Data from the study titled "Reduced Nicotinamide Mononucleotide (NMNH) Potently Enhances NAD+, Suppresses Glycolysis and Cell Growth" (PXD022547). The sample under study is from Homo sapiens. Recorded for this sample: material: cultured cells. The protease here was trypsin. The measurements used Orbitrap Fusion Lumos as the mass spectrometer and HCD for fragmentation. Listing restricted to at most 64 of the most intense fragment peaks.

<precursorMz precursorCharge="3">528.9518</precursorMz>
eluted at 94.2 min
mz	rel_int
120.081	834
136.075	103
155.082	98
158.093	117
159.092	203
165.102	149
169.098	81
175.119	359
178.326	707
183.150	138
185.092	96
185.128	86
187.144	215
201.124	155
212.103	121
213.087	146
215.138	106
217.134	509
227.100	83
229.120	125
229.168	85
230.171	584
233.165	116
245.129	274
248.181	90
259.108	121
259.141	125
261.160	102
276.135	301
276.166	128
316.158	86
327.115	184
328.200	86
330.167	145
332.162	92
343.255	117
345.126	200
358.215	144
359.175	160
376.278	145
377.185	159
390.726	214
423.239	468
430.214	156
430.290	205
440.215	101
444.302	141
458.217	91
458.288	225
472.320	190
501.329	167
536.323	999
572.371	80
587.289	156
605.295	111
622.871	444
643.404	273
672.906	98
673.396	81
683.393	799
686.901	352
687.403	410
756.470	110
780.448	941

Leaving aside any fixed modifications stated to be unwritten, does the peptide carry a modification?
The answer is no.

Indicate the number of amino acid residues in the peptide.
Peptide length = 13 residues.

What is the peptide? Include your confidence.
1. FQTIDLSPFLFTR, 99%

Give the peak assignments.
175.119 (y1); 276.166 (y2); 423.239 (y3); 536.323 (y4); 683.393 (y5); 780.448 (y6); 390.726 (y6++); 276.135 (b2); 377.185 (b3); 605.295 (b5); 158.093 (y1-NH3); 259.141 (y2-NH3); 259.108 (b2-NH3); 359.175 (b3-H2O); 587.289 (b5-H2O); 185.092 (int(SP)); 187.144 (int(TI-CO)); 201.124 (int(LS)); 215.138 (int(TI)); 217.134 (int(PF-CO)); 229.120 (int(ID)); 233.165 (int(FL-CO)); 245.129 (int(PF)); 261.160 (int(FL)); 330.167 (int(TID)); 332.162 (int(SPF)); 358.215 (int(PFL)); 120.081 (imm F)

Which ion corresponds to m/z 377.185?
The signal at m/z 377.185 corresponds to b3, namely the first 3 residues (FQT), charge 1+.